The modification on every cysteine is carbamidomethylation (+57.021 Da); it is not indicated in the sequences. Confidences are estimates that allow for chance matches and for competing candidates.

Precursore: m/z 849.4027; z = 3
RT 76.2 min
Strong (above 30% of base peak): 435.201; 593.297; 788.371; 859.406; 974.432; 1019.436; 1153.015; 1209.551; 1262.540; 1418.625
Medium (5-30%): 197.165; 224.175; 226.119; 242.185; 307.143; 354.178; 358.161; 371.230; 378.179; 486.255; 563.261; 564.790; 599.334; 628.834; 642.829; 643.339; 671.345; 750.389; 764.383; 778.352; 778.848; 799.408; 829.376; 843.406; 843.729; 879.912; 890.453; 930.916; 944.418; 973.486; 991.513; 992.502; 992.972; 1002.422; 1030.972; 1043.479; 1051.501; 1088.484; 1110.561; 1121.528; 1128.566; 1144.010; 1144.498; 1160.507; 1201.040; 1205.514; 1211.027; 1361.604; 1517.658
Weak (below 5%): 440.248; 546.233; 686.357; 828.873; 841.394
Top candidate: KIEDISGFTHGVGWCAPQQGACK
Confidence: high, 99%
Modified residues: only the fixed ones
Molecular formula: C110H168N32O34S2
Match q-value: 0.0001
Annotated peaks:
* 788.37 = y7
* 1153.02 = y21^2+
* 1262.54 = y11
* 593.30 = b11^2+
* 1019.44 = y9
* 859.41 = y8
* 1418.63 = y13
* 974.43 = y18^2+
* 435.20 = y4
* 1209.55 = y22^2+
* 307.14 = y2
* 1030.97 = y19^2+
* 642.83 = b12^2+
* 843.73 = p-17^3+
* 1144.50 = y21-17^2+
* 671.35 = b13^2+
* 1205.51 = y10
* 486.26 = b4
* 879.91 = b16^2+
* 1088.48 = y20^2+
* 991.51 = b9
* 778.85 = y14^2+ iso1
* 242.19 = b2
* 563.26 = y5
* 1144.01 = y21-18^2+
* 930.92 = y17^2+
* 564.79 = b10^2+
* 778.35 = y14^2+
* 764.38 = b14^2+
* 1128.57 = b10
* 599.33 = b5
* 358.16 = IED internal
* 1361.60 = y12
* 224.18 = b2-18
* 973.49 = b9-18
* 354.18 = PQQ internal
* 890.45 = b8
* 226.12 = PQ internal
* 378.18 = y3
* 371.23 = b3
* 829.38 = y15^2+ iso1
* 1110.56 = b10-18
* 1201.04 = y22-17^2+
* 1002.42 = y9-17
* 843.41 = p-18^3+
* 828.87 = y15^2+
* 546.23 = y5-17

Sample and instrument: enzyme=trypsin.